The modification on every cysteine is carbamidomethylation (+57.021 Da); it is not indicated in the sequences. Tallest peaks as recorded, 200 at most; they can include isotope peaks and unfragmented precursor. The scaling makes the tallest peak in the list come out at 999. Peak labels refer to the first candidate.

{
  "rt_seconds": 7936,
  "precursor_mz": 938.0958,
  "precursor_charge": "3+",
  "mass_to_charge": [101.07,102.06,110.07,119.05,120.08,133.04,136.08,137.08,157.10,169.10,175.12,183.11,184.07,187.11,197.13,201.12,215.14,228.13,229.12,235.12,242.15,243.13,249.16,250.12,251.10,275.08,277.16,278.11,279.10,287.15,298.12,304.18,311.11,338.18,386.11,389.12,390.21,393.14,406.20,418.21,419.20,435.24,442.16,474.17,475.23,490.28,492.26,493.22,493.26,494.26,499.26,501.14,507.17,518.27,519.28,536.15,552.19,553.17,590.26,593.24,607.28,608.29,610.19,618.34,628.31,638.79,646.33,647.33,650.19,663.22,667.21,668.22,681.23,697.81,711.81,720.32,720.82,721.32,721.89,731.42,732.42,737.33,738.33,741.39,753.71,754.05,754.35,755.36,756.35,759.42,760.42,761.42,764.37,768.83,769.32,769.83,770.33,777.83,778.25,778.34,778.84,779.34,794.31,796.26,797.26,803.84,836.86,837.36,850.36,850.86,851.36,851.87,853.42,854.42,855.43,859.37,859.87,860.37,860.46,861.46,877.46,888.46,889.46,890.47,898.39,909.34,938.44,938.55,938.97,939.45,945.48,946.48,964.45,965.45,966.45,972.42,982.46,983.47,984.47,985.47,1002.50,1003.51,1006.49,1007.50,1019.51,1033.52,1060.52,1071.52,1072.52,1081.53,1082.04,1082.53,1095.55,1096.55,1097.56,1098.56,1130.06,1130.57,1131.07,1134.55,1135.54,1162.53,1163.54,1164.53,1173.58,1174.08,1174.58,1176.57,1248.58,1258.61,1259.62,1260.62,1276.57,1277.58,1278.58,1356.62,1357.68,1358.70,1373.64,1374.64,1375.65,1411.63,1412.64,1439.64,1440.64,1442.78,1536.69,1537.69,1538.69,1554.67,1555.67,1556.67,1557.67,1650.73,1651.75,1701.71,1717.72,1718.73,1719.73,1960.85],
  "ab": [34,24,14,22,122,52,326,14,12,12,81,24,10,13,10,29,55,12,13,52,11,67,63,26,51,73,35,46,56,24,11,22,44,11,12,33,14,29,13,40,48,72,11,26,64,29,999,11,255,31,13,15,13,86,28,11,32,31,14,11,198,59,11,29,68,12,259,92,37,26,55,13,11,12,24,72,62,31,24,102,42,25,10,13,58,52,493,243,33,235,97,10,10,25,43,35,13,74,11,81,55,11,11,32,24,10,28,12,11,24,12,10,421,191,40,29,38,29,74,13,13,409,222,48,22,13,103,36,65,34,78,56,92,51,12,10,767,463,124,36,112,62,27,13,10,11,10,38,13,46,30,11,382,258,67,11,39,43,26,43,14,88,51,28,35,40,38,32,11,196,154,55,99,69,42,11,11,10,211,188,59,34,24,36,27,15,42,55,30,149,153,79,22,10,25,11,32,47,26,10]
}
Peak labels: 175.12 (y1) | 338.18 (y2) | 435.24 (y3) | 492.26 (y4) | 607.28 (y5) | 754.35 (y6) | 853.42 (y7) | 982.46 (y8) | 1095.55 (y9) | 1258.61 (y10) | 1373.64 (y11) | 1536.69 (y12) | 1650.73 (y13) | 304.18 (b2) | 419.20 (b3) | 518.27 (b4) | 646.33 (b5) | 759.42 (b6) | 888.46 (b7) | 945.48 (b8) | 1002.50 (b9) | 1162.53 (b10) | 1276.57 (b11) | 638.79 (b11++) | 1439.64 (b12) | 720.32 (b12++) | 1554.67 (b13) | 777.83 (b13++) | 1717.72 (b14) | 859.37 (b14++) | 418.21 (y3-NH3) | 475.23 (y4-NH3) | 590.26 (y5-NH3) | 737.33 (y6-NH3) | 964.45 (y8-H2O) | 1356.62 (y11-NH3) | 287.15 (b2-NH3) | 711.81 (b12-NH3++) | 768.83 (b13-H2O++) | 769.32 (b13-NH3++) | 850.36 (b14-H2O++) | 850.86 (b14-NH3++) | 490.28 (a4) | 618.34 (a5) | 731.42 (a6) | 860.46 (a7) | 1248.58 (a11) | 1411.63 (a12) | 201.12 (internal-EV-CO) | 215.14 (internal-LE-CO) | 228.13 (internal-VQ) | 229.12 (internal-EV) | 242.15 (internal-QL) | 243.13 (internal-LE) | 249.16 (internal-YI-CO) | 250.12 (internal-NY-CO) | 251.10 (internal-YD-CO) | 275.08 (internal-CN) | 277.16 (internal-YI) | 278.11 (internal-NY) | 279.10 (internal-YD) | 389.12 (internal-GGCN) | 393.14 (internal-NYD) | 406.20 (internal-YIE) | 442.16 (internal-YDY) | 499.26 (internal-RDVQ) | 553.17 (internal-CNYD) | 101.07 (imm. Q) | 102.06 (imm. E) | 120.08 (imm. F) | 133.04 (imm. C(cam)) | 136.08 (imm. Y) | 137.08 (imm. Y 13C) | 493.26 (y4 13C) | 494.26 (y4 13C2) | 519.28 (b4 13C) | 608.29 (y5 13C) | 647.33 (b5 13C) | 720.82 (b12++ 13C) | 721.32 (b12++ 13C2) | 732.42 (a6 13C) | 738.33 (y6-NH3 13C) | 755.36 (y6 13C) | 756.35 (y6 13C2) | 760.42 (b6 13C) | 761.42 (b6 13C2) | 769.83 (b13-NH3++ 13C) | 770.33 (b13-NH3++ 13C2) | 778.34 (b13++ 13C) | 778.84 (b13++ 13C2) | 779.34 (b13++ 13C3) | 851.36 (b14-NH3++ 13C) | 854.42 (y7 13C) | 855.43 (y7 13C2) | 859.87 (b14++ 13C) | 860.37 (b14++ 13C2) | 861.46 (a7 13C) | 889.46 (b7 13C) | 890.47 (b7 13C2) | 946.48 (b8 13C) | 965.45 (y8-H2O 13C) | 966.45 (y8-H2O 13C2) | 983.47 (y8 13C) | 984.47 (y8 13C2) | 985.47 (y8 13C3) | 1003.51 (b9 13C) | 1096.55 (y9 13C) | 1097.56 (y9 13C2) | 1098.56 (y9 13C3) | 1163.54 (b10 13C) | 1164.53 (b10 13C2) | 1259.62 (y10 13C) | 1260.62 (y10 13C2) | 1277.58 (b11 13C) | 1278.58 (b11 13C2) | 1374.64 (y11 13C) | 1375.65 (y11 13C2) | 1412.64 (a12 13C) | 1440.64 (b12 13C) | 1537.69 (y12 13C) | 1538.69 (y12 13C2) | 1555.67 (b13 13C) | 1556.67 (b13 13C2) | 1557.67 (b13 13C3) | 1718.73 (b14 13C) | 1719.73 (b14 13C2)
Assignment: FRDVQLEGGCNYDYIEVFDGPYR
Certainty: 99%
Also possible: none
Modifications: only the fixed ones
Molecular formula: C126H178N32O40S
Theoretical neutral mass: 2811.2599 Da
Intensity explained: 87%
Backbone bonds with an ion: 21 of 22
Protein match: Scavenger receptor cysteine-rich domain-containing protein DMBT1 (DMBT1, Q9UGM3)
Protein's organism: Homo sapiens
Precursor neutral mass: 2811.266 Da

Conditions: The material is from Homo sapiens. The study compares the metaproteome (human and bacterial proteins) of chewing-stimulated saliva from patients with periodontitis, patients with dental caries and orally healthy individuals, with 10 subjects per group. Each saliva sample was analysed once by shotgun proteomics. Recorded for this sample: material: stimulated saliva; extract: LysC and trypsin digest; method: nano-LC C18 reversed phase, Q Exactive HF, top12 DDA HCD. Tandem mass spectra were obtained by HCD.